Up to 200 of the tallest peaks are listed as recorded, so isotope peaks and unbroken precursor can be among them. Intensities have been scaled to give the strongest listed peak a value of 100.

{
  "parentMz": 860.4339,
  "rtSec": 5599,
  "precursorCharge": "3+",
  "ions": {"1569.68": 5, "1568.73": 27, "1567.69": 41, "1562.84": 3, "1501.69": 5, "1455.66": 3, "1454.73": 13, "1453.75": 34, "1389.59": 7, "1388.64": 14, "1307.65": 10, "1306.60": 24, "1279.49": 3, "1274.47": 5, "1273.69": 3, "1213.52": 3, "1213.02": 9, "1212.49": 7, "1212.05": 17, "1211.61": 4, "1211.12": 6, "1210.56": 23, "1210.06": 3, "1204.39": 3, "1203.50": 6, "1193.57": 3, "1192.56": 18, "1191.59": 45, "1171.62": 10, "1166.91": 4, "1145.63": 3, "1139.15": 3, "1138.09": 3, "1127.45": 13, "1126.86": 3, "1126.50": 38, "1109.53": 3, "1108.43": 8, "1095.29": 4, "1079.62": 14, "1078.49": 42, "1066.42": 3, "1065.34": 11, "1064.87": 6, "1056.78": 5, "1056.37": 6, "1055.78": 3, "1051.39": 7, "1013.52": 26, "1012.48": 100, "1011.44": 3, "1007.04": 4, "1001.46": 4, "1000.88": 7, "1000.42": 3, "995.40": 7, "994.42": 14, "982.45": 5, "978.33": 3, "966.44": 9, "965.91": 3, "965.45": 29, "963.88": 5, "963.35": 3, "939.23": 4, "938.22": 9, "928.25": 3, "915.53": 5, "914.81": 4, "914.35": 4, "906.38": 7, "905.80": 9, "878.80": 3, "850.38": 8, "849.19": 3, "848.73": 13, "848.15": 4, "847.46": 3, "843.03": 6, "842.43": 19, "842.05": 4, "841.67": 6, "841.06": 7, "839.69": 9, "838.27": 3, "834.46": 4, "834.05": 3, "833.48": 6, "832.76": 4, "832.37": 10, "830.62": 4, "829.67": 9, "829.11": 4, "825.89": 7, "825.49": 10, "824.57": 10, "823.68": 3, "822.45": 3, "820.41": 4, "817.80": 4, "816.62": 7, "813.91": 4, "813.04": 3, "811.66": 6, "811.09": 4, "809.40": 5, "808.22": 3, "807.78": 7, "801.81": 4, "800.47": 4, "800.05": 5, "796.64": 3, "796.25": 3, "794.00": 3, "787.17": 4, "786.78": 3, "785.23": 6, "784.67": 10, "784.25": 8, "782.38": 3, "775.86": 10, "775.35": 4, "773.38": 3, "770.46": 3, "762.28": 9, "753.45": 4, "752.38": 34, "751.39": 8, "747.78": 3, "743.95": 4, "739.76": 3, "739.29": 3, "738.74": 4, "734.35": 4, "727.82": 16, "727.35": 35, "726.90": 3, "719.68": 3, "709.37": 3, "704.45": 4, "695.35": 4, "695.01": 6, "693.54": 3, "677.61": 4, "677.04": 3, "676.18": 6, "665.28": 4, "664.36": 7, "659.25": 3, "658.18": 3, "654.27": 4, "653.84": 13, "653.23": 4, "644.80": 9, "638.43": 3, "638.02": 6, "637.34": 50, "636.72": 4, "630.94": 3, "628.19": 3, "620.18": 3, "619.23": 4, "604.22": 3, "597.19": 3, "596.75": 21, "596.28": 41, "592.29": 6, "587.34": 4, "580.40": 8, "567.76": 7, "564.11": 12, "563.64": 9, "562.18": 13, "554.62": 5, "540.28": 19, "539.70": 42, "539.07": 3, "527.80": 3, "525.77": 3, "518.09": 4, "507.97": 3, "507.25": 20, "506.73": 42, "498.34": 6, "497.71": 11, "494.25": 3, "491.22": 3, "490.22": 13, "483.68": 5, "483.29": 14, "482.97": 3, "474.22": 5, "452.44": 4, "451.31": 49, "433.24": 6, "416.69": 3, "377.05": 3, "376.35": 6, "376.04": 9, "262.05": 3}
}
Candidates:
#1 [+304.2071]-AGSGSWDIIDFNPYDGEK[+304.2071], 0.99
Chemical formula: C104[13C]14H173N23[15N]4O37
Theoretical neutral mass: 2578.2837 Da
Precursor error: -1.5 ppm
Share of listed intensity explained: 50%
Bonds covered: 13 of 17
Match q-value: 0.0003
Protein match: Aldehyde dehydrogenase (KY5_4437, A0A291QDC7)
Location: 18-35
Neutral mass: 2578.280 Da
Explained peaks:
451.31: y1
452.44: y1+i
506.73: y6²⁺
539.70: b8²⁺
580.40: y2
596.28: b9²⁺
637.34: y3
644.80: b10-H2O²⁺
653.84: b10²⁺
664.36: b5
727.35: b11²⁺
751.39: y10²⁺
752.38: y4
753.45: y4+i
784.67: b12²⁺
832.37: b6-H2O
850.38: b6
915.53: y5
965.45: b7
994.42: y6-H2O
995.40: y6-H2O+i
1012.48: y6
1013.52: y6+i
1078.49: b8
1079.62: b8+i
1108.43: y7-H2O
1126.50: y7
1191.59: b9
1192.56: b9+i
1273.69: y8
1306.60: b10
1307.65: b10+i
1388.64: y9
1389.59: y9+i
1453.75: b11
1454.73: b11+i
1501.69: y10
1567.69: b12
1568.73: b12+i

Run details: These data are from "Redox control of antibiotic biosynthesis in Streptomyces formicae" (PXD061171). Biological source: Streptomyces formicae. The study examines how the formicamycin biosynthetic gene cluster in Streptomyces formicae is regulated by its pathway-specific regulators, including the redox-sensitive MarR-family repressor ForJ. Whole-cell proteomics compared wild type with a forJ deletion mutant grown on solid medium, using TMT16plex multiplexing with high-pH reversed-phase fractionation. Recorded for this sample: material: whole-cell biomass; medium: SFM agar; time: 5 days growth. The digesting enzyme was trypsin. Fragmentation was carried out by CID, with Orbitrap Eclipse as the instrument. MS2 resolution: low (0.5 m/z tolerance).